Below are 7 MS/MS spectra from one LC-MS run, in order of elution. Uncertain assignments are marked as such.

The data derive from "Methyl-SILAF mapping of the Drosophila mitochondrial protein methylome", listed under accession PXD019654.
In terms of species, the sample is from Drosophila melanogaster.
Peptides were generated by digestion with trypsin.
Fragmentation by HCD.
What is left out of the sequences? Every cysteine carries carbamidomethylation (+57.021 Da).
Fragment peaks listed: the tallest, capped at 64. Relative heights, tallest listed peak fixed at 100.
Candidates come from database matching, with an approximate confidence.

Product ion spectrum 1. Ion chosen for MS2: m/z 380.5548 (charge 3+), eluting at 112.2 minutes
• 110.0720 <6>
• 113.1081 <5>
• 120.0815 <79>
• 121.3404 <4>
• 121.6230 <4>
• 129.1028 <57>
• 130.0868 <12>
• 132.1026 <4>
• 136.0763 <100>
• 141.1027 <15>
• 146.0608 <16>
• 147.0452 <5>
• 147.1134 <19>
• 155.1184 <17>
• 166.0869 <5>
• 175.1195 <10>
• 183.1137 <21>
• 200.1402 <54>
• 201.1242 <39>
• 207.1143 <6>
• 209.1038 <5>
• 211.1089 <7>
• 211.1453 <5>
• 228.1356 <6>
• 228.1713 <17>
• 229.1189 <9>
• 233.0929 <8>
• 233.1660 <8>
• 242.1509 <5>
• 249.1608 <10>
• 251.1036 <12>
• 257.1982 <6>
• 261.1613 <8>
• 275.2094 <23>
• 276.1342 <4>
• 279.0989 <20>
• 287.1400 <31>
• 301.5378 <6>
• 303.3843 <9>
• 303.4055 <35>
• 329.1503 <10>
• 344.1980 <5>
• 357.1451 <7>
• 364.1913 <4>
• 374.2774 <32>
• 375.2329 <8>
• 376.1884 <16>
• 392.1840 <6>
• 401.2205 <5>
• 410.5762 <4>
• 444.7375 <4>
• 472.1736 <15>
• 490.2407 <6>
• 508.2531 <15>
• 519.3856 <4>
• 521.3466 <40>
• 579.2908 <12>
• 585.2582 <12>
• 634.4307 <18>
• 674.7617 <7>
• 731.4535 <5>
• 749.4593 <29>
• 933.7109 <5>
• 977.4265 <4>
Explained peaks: 147.1134: y1 +K, 275.2094: y2 +K, 374.2774: y3 +V, 521.3466: y4 +F, 634.4307: y5 +L, 749.4593: y6 +D, 375.2329: y6++, 228.1356: b2 +NL, 129.1028: y1-H2O, 130.0868: y1-NH3, 257.1982: y2-H2O, 731.4535: y6-H2O, 211.1089: b2-NH3, 200.1402: a2, 201.1242: int. DL-CO, 228.1713: int. VK, 229.1189: int. DL, 233.1660: int. LF-CO, 251.1036: int. YD-CO, 261.1613: int. LF, 279.0989: int. YD, 376.1884: int. DLF, 392.1840: int. LYD, 120.0815: immonium F, 136.0763: immonium Y
Shortlist: {"NLYDLFVKK": "99%"}
Calculated monoisotopic mass: 1138.6386 Da | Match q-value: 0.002

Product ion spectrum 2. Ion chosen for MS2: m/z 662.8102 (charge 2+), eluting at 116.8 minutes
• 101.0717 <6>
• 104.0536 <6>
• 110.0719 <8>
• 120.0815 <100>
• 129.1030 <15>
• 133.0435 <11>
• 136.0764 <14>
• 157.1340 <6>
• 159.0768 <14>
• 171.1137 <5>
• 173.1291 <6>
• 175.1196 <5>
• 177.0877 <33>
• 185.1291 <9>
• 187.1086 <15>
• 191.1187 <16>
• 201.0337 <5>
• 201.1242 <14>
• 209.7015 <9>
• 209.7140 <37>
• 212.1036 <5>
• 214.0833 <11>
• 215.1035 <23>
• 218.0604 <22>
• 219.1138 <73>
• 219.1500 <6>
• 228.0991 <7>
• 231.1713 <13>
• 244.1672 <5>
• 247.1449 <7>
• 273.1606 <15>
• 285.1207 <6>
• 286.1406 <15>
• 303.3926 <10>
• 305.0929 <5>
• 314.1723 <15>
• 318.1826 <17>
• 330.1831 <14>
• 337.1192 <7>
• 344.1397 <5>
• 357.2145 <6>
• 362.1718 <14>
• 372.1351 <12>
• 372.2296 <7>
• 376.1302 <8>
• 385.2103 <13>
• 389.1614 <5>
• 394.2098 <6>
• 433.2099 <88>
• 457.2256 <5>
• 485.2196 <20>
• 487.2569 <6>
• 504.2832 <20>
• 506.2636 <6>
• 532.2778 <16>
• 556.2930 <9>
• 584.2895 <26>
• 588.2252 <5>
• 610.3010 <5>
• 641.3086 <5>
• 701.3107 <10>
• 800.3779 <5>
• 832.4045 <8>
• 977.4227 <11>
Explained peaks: 177.0877: y2 +SA, 337.1192: y3 +C, 977.4227: y10, 201.1242: b2 +LS, 832.4045: b8, 159.0768: y2-H2O, 376.1302: y4-H2O, 330.1831: b3-H2O, 701.3107: b7-H2O, 173.1291: a2, 212.1036: int. PGG, 305.0929: int. GCS, 372.1351: int. PGGC, 485.2196: int. PGGCL, 584.2895: int. PGGCLV, 120.0815: immonium F, 133.0435: immonium C(cam)
Shortlist: {"LSFPGGCLVGCSA": "85%", "none of these": "15%"}
Calculated monoisotopic mass: 1323.5951 Da | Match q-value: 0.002 | Species: Drosophila melanogaster

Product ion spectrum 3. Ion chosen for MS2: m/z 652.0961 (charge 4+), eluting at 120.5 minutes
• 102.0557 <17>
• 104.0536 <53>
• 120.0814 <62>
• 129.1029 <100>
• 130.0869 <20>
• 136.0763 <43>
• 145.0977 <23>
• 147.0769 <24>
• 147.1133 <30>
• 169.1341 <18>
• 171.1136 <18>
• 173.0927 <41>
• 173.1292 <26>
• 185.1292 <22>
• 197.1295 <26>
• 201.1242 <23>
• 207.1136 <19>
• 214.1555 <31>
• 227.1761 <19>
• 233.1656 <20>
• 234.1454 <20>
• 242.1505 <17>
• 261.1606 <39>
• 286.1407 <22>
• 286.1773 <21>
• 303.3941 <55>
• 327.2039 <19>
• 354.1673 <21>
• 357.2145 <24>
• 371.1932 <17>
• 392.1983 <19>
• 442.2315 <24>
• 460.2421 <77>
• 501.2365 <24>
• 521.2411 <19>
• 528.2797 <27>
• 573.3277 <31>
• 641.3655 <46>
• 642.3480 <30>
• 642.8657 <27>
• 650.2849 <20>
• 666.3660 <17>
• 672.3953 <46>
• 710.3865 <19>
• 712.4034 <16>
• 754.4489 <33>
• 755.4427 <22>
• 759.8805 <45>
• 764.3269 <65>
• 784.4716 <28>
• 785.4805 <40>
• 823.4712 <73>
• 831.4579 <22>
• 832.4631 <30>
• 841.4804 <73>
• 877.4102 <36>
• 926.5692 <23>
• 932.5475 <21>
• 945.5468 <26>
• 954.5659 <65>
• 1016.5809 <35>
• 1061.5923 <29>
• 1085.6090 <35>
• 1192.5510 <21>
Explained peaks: 147.1133: y1 +K, 392.1983: y3 +NM, 521.2411: y4 +E, 650.2849: y5 +E, 764.3269: y6 +N, 877.4102: y7 +L, 1192.5510: y10 +DSL, 759.8805: y13++ +PTK, 528.2797: b4, 641.3655: b5 +L, 754.4489: b6 +L, 841.4804: b7 +S, 954.5659: b8 +I, 1085.6090: b9 +M, 129.1029: y1-H2O, 130.0869: y1-NH3, 823.4712: b7-H2O, 926.5692: a8, 327.2039: int. PTK, 442.2315: int. PTKD, 642.3480: int. PTKDSL, 102.0557: immonium E, 104.0536: immonium M
Shortlist: {"LREELLSIMPTKDSLLNEENMK at M+2": "99%"}
Calculated monoisotopic mass: 2602.3346 Da | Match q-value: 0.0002

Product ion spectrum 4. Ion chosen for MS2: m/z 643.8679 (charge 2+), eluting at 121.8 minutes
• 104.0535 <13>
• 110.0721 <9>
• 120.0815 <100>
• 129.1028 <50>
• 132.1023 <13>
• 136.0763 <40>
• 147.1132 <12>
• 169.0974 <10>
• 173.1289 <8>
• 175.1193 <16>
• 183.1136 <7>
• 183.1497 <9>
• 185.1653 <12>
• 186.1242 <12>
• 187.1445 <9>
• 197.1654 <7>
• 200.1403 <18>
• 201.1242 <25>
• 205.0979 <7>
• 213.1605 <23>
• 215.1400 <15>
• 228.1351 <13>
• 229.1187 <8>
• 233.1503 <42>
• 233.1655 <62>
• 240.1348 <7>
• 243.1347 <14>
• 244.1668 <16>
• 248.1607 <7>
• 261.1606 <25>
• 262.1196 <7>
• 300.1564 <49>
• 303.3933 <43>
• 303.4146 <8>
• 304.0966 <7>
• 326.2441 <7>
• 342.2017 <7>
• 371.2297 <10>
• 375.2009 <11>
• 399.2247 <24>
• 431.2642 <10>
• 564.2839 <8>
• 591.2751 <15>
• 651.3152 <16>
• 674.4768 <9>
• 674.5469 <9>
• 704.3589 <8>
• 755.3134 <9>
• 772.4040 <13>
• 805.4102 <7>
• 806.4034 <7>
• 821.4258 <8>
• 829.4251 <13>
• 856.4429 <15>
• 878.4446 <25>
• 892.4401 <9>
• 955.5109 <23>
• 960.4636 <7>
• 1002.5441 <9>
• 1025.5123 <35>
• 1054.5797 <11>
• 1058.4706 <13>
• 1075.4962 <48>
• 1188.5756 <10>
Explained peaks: 132.1023: y1 +L, 233.1503: y2 +T, 200.1403: b2 +AK, 856.4429: b8, 955.5109: b9 +V, 1054.5797: b10 +V, 215.1400: y2-H2O, 183.1136: b2-NH3, 240.1348: b3-NH3
Shortlist: {"AKGEILDEVVTL": "80%", "none of these": "20%"}

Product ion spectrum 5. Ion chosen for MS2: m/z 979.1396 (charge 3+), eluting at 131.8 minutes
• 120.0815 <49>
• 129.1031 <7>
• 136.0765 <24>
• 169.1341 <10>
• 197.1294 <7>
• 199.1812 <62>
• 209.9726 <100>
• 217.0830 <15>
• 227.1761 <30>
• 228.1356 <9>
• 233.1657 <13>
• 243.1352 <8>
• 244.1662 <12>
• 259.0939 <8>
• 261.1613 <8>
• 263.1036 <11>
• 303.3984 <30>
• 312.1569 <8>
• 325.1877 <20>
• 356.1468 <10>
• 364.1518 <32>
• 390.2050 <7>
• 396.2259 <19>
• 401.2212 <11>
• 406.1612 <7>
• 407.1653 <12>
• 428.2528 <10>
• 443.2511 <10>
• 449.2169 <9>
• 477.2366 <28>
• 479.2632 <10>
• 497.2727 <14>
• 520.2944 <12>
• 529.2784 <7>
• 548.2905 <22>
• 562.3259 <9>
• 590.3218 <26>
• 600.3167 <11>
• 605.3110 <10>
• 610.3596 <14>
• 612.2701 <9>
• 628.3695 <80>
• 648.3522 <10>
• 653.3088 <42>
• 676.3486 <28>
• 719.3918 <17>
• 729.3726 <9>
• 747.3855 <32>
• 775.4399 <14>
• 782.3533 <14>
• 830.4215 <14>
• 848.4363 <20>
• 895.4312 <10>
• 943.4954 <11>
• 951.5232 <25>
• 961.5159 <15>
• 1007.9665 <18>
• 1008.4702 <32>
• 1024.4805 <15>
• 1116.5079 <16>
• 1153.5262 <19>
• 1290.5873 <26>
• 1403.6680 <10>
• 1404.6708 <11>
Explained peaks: 653.3088: y5, 782.3533: y6 +E, 895.4312: y7 +I, 1024.4805: y8 +E, 1153.5262: y9 +E, 1290.5873: y10 +H, 1403.6680: y11 +L, 1007.9665: y16++, 227.1761: b2 +II, 443.2511: b4 +TD, 590.3218: b5 +F, 199.1812: a2, 562.3259: a5, 356.1468: int. EPE, 364.1518: int. TDF, 477.2366: int. ITDF, 120.0815: immonium F, 136.0765: immonium Y, 1008.4702: y16++ isotope, 1404.6708: y11 isotope
Shortlist: {"IITDFISEPEEQQLHEEIEPYMSR at M+2": "85%", "none of these": "15%"}
Calculated monoisotopic mass: 2932.3801 Da | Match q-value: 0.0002 | Species: Drosophila melanogaster

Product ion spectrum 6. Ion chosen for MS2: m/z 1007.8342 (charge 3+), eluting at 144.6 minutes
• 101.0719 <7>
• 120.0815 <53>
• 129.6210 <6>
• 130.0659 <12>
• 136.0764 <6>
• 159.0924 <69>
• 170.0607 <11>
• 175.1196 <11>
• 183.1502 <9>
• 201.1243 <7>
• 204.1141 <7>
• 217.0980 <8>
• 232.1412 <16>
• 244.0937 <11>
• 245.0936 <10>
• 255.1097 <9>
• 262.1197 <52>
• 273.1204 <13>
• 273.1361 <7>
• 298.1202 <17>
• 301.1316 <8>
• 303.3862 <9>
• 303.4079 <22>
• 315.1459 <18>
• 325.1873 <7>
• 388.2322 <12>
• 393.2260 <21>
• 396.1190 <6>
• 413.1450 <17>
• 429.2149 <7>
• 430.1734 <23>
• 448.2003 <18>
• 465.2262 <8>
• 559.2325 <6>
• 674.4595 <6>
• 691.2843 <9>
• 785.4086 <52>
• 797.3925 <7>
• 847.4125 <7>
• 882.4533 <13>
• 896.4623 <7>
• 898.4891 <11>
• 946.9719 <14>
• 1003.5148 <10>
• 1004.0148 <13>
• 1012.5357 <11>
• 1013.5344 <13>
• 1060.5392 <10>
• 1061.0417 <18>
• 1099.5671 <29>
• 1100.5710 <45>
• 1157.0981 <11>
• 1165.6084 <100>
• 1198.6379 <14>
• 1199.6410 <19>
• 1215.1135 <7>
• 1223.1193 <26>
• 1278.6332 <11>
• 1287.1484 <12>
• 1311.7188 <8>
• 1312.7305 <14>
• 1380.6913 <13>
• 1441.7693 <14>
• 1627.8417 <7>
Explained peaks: 175.1196: y1 +R, 393.2260: y3 +AF, 882.4533: y15++, 946.9719: y16++ +E, 1003.5148: y17++ +L, 1060.5392: y18++ +N, 1165.6084: y20++ +PL, 1223.1193: y21++ +D, 1287.1484: y22++ +Q, 262.1197: b2 +FN, 448.2003: b3 +W, 691.2843: b5 +QD, 1157.0981: y20-NH3++, 1278.6332: y22-NH3++, 245.0936: b2-NH3, 559.2325: b4-NH3, 244.0937: int. QD, 273.1361: int. NW-CO, 301.1316: int. NW, 315.1459: int. WQ, 325.1873: int. PLN, 430.1734: int. WQD, 101.0719: immonium Q, 120.0815: immonium F, 159.0924: immonium W, 1004.0148: y17++ isotope, 1061.0417: y18++ isotope
Shortlist: {"FNWQDPLNLESQLTEEEVAIRDAFR at M+1": "90%"}
Calculated monoisotopic mass: 3019.4676 Da | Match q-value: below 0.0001 | Species: Drosophila melanogaster

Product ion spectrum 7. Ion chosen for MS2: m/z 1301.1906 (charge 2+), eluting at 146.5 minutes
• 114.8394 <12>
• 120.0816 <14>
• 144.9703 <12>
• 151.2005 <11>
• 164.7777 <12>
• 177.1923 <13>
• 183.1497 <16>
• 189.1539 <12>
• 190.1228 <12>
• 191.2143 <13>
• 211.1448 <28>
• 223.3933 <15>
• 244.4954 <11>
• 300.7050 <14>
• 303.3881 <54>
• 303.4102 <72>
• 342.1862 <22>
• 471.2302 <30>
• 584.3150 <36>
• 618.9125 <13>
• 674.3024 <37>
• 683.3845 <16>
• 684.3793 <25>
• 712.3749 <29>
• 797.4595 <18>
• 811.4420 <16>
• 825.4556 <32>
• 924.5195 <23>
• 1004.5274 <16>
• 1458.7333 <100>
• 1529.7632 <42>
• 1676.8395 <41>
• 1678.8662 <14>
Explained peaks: 1004.5274: y10, 1458.7333: y14, 1529.7632: y15 +A, 1676.8395: y16 +F, 712.3749: b7, 825.4556: b8 +L, 924.5195: b9 +V, 684.3793: a7, 797.4595: a8, 342.1862: int. PLM, 471.2302: int. PLME, 584.3150: int. PLMEL, 683.3845: int. PLMELV, 120.0816: immonium F
Shortlist: {"AGLPLMELVFAPDLETGEEAASLVK at M+1": "90%"}
Calculated monoisotopic mass: 2599.3455 Da | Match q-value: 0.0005 | Species: Drosophila melanogaster